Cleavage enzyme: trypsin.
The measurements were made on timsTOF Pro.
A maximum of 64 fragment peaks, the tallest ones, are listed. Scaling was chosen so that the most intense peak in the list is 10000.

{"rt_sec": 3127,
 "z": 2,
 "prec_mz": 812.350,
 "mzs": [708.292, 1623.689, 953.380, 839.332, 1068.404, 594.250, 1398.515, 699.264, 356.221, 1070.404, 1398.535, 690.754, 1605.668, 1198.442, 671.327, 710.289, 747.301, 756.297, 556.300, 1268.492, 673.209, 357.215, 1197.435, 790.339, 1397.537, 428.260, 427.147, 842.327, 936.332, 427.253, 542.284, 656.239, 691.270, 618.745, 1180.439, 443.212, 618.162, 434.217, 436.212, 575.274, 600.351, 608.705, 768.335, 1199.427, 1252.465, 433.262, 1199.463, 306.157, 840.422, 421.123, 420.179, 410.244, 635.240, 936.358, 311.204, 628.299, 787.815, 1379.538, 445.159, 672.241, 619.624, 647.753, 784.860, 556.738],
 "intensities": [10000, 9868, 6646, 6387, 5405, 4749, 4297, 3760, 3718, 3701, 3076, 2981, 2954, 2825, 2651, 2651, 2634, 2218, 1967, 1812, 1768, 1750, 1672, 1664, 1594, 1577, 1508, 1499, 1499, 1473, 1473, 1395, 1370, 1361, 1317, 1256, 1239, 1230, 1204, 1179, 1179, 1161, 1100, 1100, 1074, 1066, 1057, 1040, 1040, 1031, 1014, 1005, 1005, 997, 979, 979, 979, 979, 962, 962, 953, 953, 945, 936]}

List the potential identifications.
LIEAEDNMNC[+57.0215]QMR
Reliability: 99%
Could also be: n/a

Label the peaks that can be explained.
708.292: y(5)
1623.689: parent
953.380: y(7)
839.332: y(6)
1068.404: y(8)
594.250: y(4)
699.264: y(11)^2
356.221: b(3)
690.754: y(11)-17^2
671.327: b(6)
747.301: y(12)-17^2
556.300: b(5)
1268.492: y(10)
1197.435: y(9)
1397.537: y(11)
427.253: b(4)
691.270: y(5)-17
1180.439: y(9)-17
443.212: internal IEAE
434.217: y(3)
768.335: b(7)-17
306.157: y(2)
936.358: y(7)-17
1379.538: y(11)-18
445.159: internal EAED

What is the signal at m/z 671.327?
At m/z 671.327 the ion is b(6), which denotes the first 6 residues (LIEAED), charge 1+.

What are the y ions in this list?
y2, y3, y4, y5, y6, y7, y8, y9, y10 and y11.

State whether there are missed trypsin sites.
Missed sites: 0.